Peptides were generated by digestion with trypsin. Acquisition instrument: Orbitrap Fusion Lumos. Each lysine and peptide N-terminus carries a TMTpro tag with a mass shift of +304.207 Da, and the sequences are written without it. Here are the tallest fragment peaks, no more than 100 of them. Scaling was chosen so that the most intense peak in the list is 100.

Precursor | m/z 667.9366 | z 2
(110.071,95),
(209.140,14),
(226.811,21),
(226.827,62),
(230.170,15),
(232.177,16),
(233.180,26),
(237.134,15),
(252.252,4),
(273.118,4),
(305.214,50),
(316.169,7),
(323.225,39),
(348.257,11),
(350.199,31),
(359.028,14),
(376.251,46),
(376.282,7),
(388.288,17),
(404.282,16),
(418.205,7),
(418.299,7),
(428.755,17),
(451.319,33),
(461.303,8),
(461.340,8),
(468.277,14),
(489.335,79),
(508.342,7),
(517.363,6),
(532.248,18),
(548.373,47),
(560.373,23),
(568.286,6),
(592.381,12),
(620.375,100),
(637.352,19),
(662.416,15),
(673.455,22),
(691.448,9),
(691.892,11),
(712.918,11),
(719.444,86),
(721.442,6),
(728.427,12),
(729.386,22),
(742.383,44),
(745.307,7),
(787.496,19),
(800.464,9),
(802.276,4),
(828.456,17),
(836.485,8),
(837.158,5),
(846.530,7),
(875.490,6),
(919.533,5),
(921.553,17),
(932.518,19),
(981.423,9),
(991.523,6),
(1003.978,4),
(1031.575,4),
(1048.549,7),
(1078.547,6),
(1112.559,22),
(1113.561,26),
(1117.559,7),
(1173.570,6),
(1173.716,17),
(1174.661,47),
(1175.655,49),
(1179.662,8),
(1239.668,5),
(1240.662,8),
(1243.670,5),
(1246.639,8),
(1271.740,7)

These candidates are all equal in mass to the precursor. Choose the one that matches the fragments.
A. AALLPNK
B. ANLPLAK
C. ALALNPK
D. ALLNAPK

C - ALALNPK. Matched fragment ions of the b and y series: 5 for A, 2 for B, 9 for C and 6 for D.

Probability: 98%
Explained peaks:
  451.32 y1
  548.37 y2
  662.42 y3
  846.53 y5
  376.25 b1
  489.34 b2
  560.37 b3
  673.46 b4
  787.50 b5
  348.26 a1
  461.34 a2
  305.21 tag ion
Looks chimeric with: VGFGYGK (2+), giving b2 461.30, y2 508.34, y4 728.43, b5 828.46, y5 875.49, y6 932.52